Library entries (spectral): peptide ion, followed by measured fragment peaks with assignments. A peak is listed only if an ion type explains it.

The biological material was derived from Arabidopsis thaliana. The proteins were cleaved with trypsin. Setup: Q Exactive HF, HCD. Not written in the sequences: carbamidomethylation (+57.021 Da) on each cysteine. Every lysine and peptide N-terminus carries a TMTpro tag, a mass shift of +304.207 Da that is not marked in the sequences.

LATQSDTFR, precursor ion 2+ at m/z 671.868
(101.072, 10) imm Q
(112.087, 7) imm R-NH3
(120.081, 37) imm F
(158.093, 15) y1-NH3
(175.119, 64) y1
(305.161, 12) y2-NH3
(305.214, 32) tag ion
(322.188, 12) y2
(390.304, 15) a1
(406.209, 6) y3-NH3
(418.299, 28) b1
(423.235, 100) y3
(489.336, 19) b2
(521.235, 6) y4-NH3
(538.263, 7) y4
(572.374, 5) b3-H2O
(590.386, 11) b3
(625.293, 5) y5
(718.446, 8) b4
(753.353, 5) y6
(805.477, 4) b5
(854.401, 8) y7
(920.501, 14) b6
(925.438, 16) y8
Confidence in the match: near certain

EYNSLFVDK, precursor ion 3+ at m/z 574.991
(102.055, 13) imm E
(120.081, 100) imm F
(136.076, 30) imm Y
(305.214, 33) tag ion
(406.262, 6) a1
(434.257, 28) b1
(451.320, 64) y1
(548.331, 6) y2-H2O
(566.347, 55) y2
(597.320, 21) b2
(665.415, 24) y3
(711.363, 28) b3
(770.399, 10) a4
(780.385, 31) b4-H2O
(798.395, 50) b4
(812.483, 9) y4
(883.485, 6) a5
(893.471, 5) b5-H2O
(911.480, 13) b5
Confidence in the match: near certain

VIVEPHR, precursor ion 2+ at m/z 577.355
(110.072, 12) imm H
(158.093, 12) y1-NH3
(175.119, 85) y1
(295.151, 16) y2-NH3
(305.214, 41) tag ion
(376.286, 14) a1
(392.204, 46) y3-NH3
(404.283, 40) b1
(409.231, 100) y3
(517.368, 28) b2
(538.274, 6) y4
(568.842, 5) precursor-NH3²⁺
(616.432, 21) b3
(637.341, 8) y5
(745.478, 33) b4
(750.423, 14) y6
Confidence in the match: near certain